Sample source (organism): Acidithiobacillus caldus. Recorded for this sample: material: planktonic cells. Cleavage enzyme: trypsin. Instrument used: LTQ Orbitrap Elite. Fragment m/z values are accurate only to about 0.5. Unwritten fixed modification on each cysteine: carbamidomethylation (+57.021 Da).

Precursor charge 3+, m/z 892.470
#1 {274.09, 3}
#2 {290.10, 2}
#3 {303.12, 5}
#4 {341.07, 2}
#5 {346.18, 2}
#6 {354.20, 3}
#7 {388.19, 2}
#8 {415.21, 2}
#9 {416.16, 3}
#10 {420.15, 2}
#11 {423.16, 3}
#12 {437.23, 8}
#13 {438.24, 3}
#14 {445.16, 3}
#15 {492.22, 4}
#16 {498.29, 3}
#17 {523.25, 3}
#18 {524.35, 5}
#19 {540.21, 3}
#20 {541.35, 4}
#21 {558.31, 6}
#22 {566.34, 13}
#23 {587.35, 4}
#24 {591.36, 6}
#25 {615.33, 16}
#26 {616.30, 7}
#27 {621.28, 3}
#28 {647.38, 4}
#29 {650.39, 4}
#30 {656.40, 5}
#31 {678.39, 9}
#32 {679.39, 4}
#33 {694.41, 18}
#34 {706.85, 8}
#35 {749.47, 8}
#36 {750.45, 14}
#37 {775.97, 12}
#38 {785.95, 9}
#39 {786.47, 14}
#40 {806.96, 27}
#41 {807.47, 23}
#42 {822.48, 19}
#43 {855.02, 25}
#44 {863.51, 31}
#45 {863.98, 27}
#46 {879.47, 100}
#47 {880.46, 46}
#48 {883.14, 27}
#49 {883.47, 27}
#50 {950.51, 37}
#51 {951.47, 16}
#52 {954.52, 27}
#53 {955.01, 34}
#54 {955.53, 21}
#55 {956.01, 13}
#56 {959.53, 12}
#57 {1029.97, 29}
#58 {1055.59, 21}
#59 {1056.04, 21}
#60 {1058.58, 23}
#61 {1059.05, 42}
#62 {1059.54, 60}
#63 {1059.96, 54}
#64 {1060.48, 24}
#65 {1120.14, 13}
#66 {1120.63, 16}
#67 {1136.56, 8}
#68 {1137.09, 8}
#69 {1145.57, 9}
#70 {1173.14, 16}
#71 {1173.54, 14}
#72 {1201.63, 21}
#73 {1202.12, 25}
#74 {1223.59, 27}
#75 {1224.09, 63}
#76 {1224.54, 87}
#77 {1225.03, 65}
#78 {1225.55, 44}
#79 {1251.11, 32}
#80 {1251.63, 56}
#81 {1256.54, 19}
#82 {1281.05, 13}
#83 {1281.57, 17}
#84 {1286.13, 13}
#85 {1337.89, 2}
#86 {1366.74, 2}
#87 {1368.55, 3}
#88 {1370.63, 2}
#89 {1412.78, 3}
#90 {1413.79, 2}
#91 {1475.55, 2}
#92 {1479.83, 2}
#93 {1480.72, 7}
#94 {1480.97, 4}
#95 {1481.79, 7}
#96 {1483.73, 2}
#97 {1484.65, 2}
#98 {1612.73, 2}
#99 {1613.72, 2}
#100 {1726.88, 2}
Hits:
* IINVTDASLRDTLAELAGQQEYVR, almost certain
PTMs: none
Chemical formula: C115H191N33O40
Theoretical neutral mass: 2674.3926 Da
Share of listed intensity explained: 37%
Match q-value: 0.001
Measured neutral mass: 2674.388 Da
Residues the ladder does not order: N3-T5, A7-L13
Peak identities: 274.09 -> y2, 437.23 -> y3, 566.34 -> y4, 694.41 -> y5, 822.48 -> y6, 879.47 -> y7, 950.51 -> y8, 1225.03 -> y22++, 1281.57 -> y23++, 541.35 -> b5, 656.40 -> b6, 1412.78 -> b13, 1483.73 -> b14, 1612.73 -> b15, 806.96 -> b15++, 863.51 -> b16++, 1056.04 -> b20++, 1120.14 -> b21++, 1201.63 -> b22++, 1251.63 -> b23++, 420.15 -> y3-NH3, 1059.05 -> y19-H2O++, 423.16 -> b4-NH3, 524.35 -> b5-NH3, 786.47 -> a8, 438.24 -> y3 13C, 880.46 -> y7 13C, 951.47 -> y8 13C, 1413.79 -> b13 13C, 1484.65 -> b14 13C, 1613.72 -> b15 13C